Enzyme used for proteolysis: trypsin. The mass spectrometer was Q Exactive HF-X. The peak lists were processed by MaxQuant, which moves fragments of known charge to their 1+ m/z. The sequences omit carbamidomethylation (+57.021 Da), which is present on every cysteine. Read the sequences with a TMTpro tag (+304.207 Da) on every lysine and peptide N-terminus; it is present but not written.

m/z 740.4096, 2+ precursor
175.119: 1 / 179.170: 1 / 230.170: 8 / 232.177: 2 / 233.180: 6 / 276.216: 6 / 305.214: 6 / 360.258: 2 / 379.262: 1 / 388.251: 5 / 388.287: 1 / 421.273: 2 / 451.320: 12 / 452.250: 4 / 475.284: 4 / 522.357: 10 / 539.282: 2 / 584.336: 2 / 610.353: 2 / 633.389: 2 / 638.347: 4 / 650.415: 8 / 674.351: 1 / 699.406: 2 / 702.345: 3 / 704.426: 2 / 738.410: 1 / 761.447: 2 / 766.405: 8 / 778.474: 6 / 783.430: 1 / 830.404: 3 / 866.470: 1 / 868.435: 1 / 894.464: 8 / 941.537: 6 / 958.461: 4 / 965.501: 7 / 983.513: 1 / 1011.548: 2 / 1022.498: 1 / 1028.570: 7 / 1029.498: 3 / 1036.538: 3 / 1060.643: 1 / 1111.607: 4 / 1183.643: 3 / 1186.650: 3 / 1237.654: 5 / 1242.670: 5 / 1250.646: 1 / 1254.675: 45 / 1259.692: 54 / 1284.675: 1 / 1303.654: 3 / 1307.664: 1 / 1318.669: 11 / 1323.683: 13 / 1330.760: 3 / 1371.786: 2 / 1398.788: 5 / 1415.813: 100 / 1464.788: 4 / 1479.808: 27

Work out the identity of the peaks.
451.32 y1 +K, 522.36 y2 +A, 650.42 y3 +Q, 778.47 y4 +Q, 941.54 y5 +Y, 1028.57 y6 +S, 452.25 b1 +M[Oxidation], 539.28 b2 +S, 702.35 b3 +Y, 830.40 b4 +Q, 958.46 b5 +Q, 1029.50 b6 +A, 633.39 y3-NH3, 761.45 y4-NH3, 1011.55 y6-NH3, 475.28 b2-CH4SO, 638.35 b3-CH4SO, 766.41 b4-CH4SO, 894.46 b5-CH4SO, 965.50 b6-CH4SO, 674.35 a3, 1479.81 prec, 305.21 whole tag

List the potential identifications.
M[Oxidation]SYQQAK (near certain)